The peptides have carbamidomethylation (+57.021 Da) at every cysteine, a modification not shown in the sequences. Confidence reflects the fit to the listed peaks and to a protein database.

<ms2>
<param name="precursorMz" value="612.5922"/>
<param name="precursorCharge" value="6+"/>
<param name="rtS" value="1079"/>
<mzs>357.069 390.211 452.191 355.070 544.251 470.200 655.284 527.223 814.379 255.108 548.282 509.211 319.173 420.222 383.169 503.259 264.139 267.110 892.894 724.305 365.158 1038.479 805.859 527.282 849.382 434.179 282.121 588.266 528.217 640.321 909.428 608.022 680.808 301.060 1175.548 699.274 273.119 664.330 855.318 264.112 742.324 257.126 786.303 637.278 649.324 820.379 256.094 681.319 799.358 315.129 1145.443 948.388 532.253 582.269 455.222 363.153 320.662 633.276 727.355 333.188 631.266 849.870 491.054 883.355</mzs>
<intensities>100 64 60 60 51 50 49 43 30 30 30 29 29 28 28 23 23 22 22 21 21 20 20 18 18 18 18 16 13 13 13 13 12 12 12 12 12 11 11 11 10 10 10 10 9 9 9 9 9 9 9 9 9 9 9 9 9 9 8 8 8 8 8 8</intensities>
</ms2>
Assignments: y3 at 319.173 | y4 at 390.211 | y5(2+) at 264.139 | y6 at 664.330 | y9 at 909.428 | y9(2+) at 455.222 | y10 at 1038.479 | y11 at 1175.548 | y11(2+) at 588.266 | y13(2+) at 680.808 | y15(2+) at 805.859 | y16(2+) at 849.382 | y17(2+) at 892.894 | b3 at 282.121 | b4 at 383.169 | b5 at 470.200 | b6 at 527.223 | b6(2+) at 264.112 | b7 at 655.284 | b8 at 742.324 | b4-18 at 365.158 | b5-18 at 452.191 | b6-18 at 509.211 | b6-18(2+) at 255.108 | b7-18 at 637.278 | b8-18 at 724.305 | HE internal at 267.110
Potential peptides: {"HGSTSGQSSSSGQHDSSSGQSSSYGQHESASHHASGR": "probable, 90%"}
Modified residues: none
Formula: C141H212N54O63
Explained intensity: 52%
Bond coverage: 17 of 36
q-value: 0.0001
Taxon: Homo sapiens
Likely also present: QSGTHHTESSSHGQAVSSHEQAR/4 at m/z 612.03, with b3 at 273.119 | y4 at 503.259 | y5 at 640.321 | y6 at 727.355 | y7 at 814.379

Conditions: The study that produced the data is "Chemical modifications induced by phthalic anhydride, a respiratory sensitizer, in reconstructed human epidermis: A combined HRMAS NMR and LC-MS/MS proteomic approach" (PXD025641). Organism: Homo sapiens. Sample conditions: material: reconstructed human epidermis; treatment: phthalic anhydride (13C). Proteolysis was carried out with trypsin. The mass spectrometer was Q Exactive HF.